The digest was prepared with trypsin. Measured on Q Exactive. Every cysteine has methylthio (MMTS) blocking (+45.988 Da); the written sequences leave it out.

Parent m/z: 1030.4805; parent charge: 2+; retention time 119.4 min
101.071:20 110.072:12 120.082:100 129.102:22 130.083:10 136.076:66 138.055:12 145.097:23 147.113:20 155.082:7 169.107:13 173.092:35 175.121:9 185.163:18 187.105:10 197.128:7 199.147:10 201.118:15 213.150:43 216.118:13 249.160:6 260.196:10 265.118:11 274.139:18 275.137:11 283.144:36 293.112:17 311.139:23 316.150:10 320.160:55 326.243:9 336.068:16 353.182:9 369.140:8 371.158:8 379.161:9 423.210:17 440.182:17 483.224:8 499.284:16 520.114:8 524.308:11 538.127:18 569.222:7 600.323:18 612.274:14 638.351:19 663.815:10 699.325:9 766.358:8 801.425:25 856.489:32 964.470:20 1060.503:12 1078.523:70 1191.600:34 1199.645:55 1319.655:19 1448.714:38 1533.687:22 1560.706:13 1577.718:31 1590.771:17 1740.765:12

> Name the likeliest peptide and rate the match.
TAFYEEQINYYNTYIK (90%)

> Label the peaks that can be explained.
- Imm-Q, 101.071
- Imm-F, 120.082
- y(1)-18, 129.102
- Imm-Y, 136.076
- a(2), 145.097
- y(1), 147.113
- b(2)-18, 155.082
- b(2), 173.092
- y(2), 260.196
- int TY, 265.118
- int FY-28, 283.144
- int YE, 293.112
- int FY, 311.139
- b(3), 320.160
- int YNT, 379.161
- int FYE, 440.182
- b(4), 483.224
- y(4), 524.308
- int FYEE, 569.222
- b(5), 612.274
- y(5), 638.351
- y(6), 801.425
- y(7), 964.470
- y(8)-18, 1060.503
- y(8), 1078.523
- y(9), 1191.600
- y(10), 1319.655
- y(11), 1448.714
- y(12)-17, 1560.706

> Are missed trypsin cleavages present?
The peptide contains none.

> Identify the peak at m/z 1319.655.
Ion y(10) is the peak at m/z 1319.655: the last 10 residues (QINYYNTYIK), charge 1+.

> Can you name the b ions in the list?
b2, b3, b4 and b5.

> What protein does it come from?
IQ motif containing GTPase activating protein 2 (IQGAP2, A0A8V0Y7K9), residues 1515 to 1530.